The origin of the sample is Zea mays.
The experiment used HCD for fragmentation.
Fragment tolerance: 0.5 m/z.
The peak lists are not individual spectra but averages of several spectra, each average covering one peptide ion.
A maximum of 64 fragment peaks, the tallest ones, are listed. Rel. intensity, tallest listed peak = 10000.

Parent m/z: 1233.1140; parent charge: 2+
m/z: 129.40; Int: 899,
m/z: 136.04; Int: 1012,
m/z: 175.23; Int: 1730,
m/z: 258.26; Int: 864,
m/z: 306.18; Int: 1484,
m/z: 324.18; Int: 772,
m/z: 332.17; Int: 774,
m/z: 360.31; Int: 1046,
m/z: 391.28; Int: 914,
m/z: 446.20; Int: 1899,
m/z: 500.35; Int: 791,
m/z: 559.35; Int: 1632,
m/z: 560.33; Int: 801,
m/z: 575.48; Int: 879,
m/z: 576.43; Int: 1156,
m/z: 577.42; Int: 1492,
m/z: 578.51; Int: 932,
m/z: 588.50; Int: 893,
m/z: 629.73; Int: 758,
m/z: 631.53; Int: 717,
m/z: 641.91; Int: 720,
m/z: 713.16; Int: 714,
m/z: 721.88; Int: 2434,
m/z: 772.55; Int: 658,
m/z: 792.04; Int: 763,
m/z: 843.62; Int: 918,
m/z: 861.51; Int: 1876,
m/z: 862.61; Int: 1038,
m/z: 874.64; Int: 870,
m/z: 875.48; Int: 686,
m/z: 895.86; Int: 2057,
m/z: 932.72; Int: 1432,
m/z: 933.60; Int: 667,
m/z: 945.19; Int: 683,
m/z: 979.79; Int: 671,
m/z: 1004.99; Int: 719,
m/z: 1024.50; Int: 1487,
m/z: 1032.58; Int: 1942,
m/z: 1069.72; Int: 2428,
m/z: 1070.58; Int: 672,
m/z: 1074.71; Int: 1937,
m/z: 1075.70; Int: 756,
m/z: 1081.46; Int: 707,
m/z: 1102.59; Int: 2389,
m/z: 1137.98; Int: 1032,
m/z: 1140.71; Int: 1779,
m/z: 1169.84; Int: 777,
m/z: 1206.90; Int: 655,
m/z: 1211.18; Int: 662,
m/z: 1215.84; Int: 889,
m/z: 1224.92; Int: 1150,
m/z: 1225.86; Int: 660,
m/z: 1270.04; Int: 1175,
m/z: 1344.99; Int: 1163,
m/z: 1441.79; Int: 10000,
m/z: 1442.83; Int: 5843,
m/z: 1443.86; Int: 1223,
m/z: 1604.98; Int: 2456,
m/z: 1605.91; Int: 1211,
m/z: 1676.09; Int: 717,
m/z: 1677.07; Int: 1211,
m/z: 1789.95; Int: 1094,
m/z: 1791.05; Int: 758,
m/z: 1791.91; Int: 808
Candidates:
- SAFLSAVNAYPGFAHGGTEVEGKR (near certain)
Modified residues: none; Molecular formula: C110H165N31O34; Explained intensity: 58%; Backbone bonds with an ion: 13 of 23; Source protein: Endochitinase A (CHIA, P29022); Residues: 109-132; Species: Zea mays
Fragment matches:
* 136.04 = Y immonium
* 175.23 = y1
* 306.18 = b3
* 360.31 = y3
* 391.28 = a4
* 559.35 = b6-H2O
* 560.33 = b6-H2O iso1
* 577.42 = b6
* 588.50 = y5
* 772.55 = b8-H2O
* 843.62 = b9-H2O
* 861.51 = b9
* 862.61 = b9 iso1
* 895.86 = y17++
* 932.72 = y9
* 933.60 = y9 iso1
* 945.19 = y18++
* 1024.50 = b10
* 1069.72 = y10
* 1070.58 = y10 iso1
* 1140.71 = y11
* 1344.99 = y13
* 1441.79 = y14
* 1442.83 = y14 iso1
* 1604.98 = y15
* 1605.91 = y15 iso1
* 1676.09 = y16
* 1789.95 = y17
* 1791.05 = y17 iso1